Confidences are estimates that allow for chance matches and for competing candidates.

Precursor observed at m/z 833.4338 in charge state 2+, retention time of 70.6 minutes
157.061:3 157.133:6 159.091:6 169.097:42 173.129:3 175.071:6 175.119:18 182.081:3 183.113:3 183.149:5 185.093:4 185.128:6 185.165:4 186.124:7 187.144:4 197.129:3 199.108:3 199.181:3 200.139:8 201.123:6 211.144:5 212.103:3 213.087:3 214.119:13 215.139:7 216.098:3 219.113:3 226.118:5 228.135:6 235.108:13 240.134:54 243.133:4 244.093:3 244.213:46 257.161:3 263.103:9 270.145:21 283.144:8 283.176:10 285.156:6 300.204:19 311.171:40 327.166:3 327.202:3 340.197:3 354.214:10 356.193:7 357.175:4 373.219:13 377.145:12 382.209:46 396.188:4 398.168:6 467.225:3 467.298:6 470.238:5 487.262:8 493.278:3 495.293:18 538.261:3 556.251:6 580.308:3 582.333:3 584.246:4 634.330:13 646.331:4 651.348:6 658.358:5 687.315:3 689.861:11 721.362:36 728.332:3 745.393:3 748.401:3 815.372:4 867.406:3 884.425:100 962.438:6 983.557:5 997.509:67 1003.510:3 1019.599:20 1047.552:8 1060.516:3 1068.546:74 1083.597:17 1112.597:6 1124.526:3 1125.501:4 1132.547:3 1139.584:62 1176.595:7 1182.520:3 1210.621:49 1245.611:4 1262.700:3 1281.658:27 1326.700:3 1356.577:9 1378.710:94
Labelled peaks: 884.43 y7 | 1378.71 y13 | 1068.55 y9 | 997.51 y8 | 1139.58 y10 | 240.13 internal PAA | 1210.62 y11 | 382.21 internal PAAAA | 169.10 internal PA | 311.17 internal PAAA | 721.36 y6 | 1281.66 y12 | 270.15 b3-H2O | 495.29 internal PAAAAI | 175.12 y1 | 214.12 internal AAA | 634.33 y5 | 373.22 y3 | 235.11 internal SF | 689.86 y13++ | 487.26 y4 | 356.19 y3-NH3 | 157.13 internal AI-CO | 651.35 b8-H2O | 285.16 internal AAAA | 201.12 internal SI | 398.17 internal YSF | 175.07 b2 | 185.13 internal AI | 183.15 internal IP-CO | 211.14 internal IP | 470.24 y4-NH3 | 199.11 internal PT | 173.13 internal SI-CO | 157.06 b2-H2O | 580.31 b7-H2O | 212.10 internal NP | 327.20 internal AAAI | 867.41 y7-NH3 | 183.11 internal SI-H2O
First choice: SSIPAAAAIYSFNPTR
Match probability: 99%
Other possibilities: -
Modifications: none | Chemical formula: C75H116N20O23 | Error: +0.5 ppm | Explained intensity: 71% | Bond coverage: 13 of 15 | Observed mass: 1664.853 Da

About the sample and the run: The biological source of the sample is Entamoeba histolytica HM-1:IMSS. Sample conditions: strain: HM-1:IMSS; material: trophozoites; genotype: empty vector (pEhEx-HA mock); treatment: DSP crosslinking; medium: BIS medium; extract: anti-HA co-immunoprecipitation eluate. Protease for the digest: trypsin. These spectra were measured on Orbitrap Fusion Lumos.